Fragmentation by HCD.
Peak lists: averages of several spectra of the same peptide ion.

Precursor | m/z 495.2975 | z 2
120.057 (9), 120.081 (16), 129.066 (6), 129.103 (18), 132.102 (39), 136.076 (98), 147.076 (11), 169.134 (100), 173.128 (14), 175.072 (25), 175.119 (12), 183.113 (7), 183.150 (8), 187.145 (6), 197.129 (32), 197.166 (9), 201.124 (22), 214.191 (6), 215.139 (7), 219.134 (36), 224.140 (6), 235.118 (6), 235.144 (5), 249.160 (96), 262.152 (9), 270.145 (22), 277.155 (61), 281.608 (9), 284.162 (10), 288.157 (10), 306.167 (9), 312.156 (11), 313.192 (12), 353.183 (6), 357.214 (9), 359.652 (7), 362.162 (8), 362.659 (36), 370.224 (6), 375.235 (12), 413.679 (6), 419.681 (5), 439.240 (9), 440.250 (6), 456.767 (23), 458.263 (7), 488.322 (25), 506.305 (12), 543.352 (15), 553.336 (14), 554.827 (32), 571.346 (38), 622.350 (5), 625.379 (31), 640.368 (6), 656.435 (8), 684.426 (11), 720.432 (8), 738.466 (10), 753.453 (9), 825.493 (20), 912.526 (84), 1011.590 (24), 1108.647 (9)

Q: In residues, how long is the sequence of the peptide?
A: It has 9 residues.

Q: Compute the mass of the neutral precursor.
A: Subtract 1.00728 from the m/z and multiply the result by 2: 988.580 Da.

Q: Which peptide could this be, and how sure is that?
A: KIDTIISSL, probability 0.99

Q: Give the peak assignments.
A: y1 (132.10) | y2-H2O (201.12) | a2 (214.19) | y2 (219.13) | y3-H2O (288.16) | y3 (306.17) | b3 (357.21) | b4-H2O (440.25) | b4 (458.26) | a5 (543.35) | b5-H2O (553.34) | b5 (571.35) | a6 (656.44) | b6 (684.43) | b7-H2O (753.45)

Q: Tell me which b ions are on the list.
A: b3, b4, b5 and b6.

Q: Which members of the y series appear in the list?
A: y1, y2 and y3.

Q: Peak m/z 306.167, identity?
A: The peak at m/z 306.167 belongs to y3, i.e. the last 3 residues (SSL), charge 1+.